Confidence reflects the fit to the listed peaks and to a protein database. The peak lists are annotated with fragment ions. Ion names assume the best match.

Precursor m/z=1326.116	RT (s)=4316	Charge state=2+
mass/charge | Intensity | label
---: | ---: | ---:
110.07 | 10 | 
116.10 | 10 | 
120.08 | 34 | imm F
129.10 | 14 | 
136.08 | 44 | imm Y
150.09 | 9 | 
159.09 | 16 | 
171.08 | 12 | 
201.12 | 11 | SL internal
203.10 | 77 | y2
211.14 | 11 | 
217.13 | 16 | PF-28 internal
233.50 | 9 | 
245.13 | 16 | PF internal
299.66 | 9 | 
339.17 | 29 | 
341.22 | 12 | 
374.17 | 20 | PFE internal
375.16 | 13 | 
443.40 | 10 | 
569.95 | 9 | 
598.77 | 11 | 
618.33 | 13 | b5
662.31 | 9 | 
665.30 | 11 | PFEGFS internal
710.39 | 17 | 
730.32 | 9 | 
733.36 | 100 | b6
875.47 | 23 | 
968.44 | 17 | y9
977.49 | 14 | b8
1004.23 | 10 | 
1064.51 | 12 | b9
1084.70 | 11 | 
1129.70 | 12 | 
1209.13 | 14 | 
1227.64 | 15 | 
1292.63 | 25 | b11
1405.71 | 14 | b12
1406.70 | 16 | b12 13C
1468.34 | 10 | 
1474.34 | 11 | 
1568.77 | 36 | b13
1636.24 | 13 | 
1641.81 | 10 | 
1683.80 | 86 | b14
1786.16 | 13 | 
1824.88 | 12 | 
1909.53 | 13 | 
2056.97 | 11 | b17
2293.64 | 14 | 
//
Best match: RTNVFDPFSLDLYDPFEGFSTPS (90%)
Modified residues: none; Formula: C123H171N27O39; Calculated monoisotopic mass: 2650.2227 Da; Matched intensity: 59%; Cleavages seen: 10 of 22; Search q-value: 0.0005; Source protein: (rape) hypothetical protein (DARMORV10_C03P70550.1, A0A816IQ34); Specificity: one end was not made by the enzyme; Order not shown by the fragments: R1-F5, P7-F8, L10-D11, P15-E17, G18-T21, P22-S23

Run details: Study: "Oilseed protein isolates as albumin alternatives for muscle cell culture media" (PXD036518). The sample: organism: Brassica napus; material: rapeseed protein isolate; extract: alkaline extraction, acid precipitation, soluble at pH 7.2, ultrafiltration 3 kDa. Protease for the digest: trypsin. Mass spectrometer Orbitrap Exploris 480, fragmentation HCD.